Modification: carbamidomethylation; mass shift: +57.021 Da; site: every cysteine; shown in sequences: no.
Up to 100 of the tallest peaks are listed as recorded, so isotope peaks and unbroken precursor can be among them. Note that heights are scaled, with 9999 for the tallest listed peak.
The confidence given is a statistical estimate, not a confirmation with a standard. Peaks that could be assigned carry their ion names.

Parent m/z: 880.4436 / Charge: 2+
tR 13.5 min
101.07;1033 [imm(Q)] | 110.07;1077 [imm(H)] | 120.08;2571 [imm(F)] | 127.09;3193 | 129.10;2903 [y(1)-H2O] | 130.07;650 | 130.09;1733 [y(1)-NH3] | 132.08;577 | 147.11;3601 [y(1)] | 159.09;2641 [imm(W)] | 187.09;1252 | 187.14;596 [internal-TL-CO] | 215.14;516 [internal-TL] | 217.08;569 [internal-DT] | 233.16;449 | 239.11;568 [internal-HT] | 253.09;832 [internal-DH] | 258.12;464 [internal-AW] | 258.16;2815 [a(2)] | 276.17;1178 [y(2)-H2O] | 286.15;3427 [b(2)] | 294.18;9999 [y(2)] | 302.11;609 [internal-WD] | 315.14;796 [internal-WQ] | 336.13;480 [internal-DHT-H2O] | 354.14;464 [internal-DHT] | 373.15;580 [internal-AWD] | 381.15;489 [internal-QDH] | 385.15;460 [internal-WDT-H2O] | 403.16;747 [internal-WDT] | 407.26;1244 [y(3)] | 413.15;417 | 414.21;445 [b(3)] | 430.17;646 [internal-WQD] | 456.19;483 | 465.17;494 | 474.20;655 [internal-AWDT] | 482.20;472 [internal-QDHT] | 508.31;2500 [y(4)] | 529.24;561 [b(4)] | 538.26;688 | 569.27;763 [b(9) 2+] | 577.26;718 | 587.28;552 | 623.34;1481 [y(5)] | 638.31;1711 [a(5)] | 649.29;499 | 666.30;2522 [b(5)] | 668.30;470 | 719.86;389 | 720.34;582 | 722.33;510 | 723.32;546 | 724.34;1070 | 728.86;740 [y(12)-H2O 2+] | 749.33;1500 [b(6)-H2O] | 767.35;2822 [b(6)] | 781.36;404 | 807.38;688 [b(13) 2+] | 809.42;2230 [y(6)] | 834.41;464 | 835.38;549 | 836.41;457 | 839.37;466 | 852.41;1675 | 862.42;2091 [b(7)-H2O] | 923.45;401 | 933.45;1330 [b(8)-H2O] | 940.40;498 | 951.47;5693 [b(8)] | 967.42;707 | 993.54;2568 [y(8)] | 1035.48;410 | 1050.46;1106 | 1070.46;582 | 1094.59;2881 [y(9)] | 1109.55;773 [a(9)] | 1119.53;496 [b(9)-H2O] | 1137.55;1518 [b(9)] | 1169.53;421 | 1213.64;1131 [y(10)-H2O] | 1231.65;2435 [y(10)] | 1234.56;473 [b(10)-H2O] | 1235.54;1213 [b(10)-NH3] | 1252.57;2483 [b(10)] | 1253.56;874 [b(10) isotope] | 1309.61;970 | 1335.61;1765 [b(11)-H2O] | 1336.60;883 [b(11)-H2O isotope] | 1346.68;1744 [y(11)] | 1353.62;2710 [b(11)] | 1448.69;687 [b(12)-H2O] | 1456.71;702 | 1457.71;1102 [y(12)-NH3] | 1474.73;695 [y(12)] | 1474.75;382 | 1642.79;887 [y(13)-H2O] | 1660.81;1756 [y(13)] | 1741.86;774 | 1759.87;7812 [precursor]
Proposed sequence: VWQDHTLAWDTIFK (0.99)
Monoisotopic mass: 1758.8730 Da; Mass error: -0.2 ppm; Intensity explained: 82%; Backbone bonds with an ion: 12 of 13; Residues whose order the peaks leave open: L7-A8

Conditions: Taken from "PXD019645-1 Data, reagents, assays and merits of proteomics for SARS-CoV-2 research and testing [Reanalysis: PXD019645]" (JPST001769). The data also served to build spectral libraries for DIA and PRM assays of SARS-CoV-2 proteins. Cleaved with trypsin. These spectra were measured on Orbitrap Fusion Lumos.